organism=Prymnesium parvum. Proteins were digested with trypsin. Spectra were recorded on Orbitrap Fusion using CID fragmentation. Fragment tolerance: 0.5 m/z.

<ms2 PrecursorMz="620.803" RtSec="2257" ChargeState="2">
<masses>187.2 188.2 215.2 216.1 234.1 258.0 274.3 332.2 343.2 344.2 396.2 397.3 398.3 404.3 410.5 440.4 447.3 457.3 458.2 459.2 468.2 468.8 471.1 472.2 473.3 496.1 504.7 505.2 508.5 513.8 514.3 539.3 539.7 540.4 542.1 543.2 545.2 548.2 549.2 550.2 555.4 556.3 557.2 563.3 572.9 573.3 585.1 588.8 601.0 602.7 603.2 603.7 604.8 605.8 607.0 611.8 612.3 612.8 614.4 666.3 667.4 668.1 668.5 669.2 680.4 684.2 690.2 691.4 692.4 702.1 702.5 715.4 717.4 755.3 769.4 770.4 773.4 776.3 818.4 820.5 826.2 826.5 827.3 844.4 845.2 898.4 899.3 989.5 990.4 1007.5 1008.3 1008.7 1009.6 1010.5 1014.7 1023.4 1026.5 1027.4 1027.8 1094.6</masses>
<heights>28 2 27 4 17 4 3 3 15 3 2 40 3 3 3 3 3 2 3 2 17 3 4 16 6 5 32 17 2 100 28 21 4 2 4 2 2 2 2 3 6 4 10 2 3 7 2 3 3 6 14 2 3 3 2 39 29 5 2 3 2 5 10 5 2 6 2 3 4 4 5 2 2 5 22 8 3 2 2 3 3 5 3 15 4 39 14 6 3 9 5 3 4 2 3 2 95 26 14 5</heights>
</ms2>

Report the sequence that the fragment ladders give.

The precursor at m/z 620.803, charge 2+, has a neutral mass of 1239.591 Da.

y series | from C-terminus | start H2O + H+ (19.018):
y2 234.1: +215.1 = a gap that could be K/Q + S, or N + T
y3 397.3: +163.2 = Y
y4 468.2: +70.9 = A
y5 539.3: +71.1 = A
y7 769.4: +230.1 = a gap that could be D + D, or E + T, or M + V
y8 898.4: +129.0 = E
y9 1026.5: +128.1 = K/Q
What is left from the last y ion to MH+: 214.1 = a gap that could be D + V, or L/I + T

b series from the N-terminal end, starting value H+ (1.007):
b2 215.2: +214.2 = a gap that could be D + V, or L/I + T
b3 343.2: +128.0 = K/Q
b4 472.2: +129.0 = E
b5 573.3: +101.1 = T
b7 773.4: +200.1 = a gap that could be A + E, or L/I + S, or T + V
b8 844.4: +71.0 = A
b9 1007.5: +163.1 = Y
b10 1094.6: +87.1 = S
Subtracting water and the last b ion from MH+: 128.0 = K/Q

b 573.3 plus y 539.3 differs from the neutral mass plus two protons by 129.0 = E

These steps get as far as [gap 214.2](K/Q)ETEAAYS(K/Q), leaving the gaps open.

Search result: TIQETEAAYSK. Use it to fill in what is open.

TI weighs 214.132, for the gap of 214.2.
Peptide mass: 1239.598 Da (calculated).

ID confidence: 0.99
Interpreted peaks:
234.1  y2
397.3  y3
468.2  y4
539.3  y5
769.4  y7
898.4  y8
1026.5  y9
513.8  y9++
215.2  b2
343.2  b3
472.2  b4
573.3  b5
773.4  b7
844.4  b8
1007.5  b9
1094.6  b10
504.7  y9-H2O++
555.4  b5-H2O
755.3  b7-H2O
826.5  b8-H2O
989.5  b9-H2O
187.2  a2
611.8  precursor-H2O++
398.3  y3 13C
473.3  b4 13C
770.4  y7 13C
845.2  b8 13C
899.3  y8 13C
1008.3  b9 13C
1027.4  y9 13C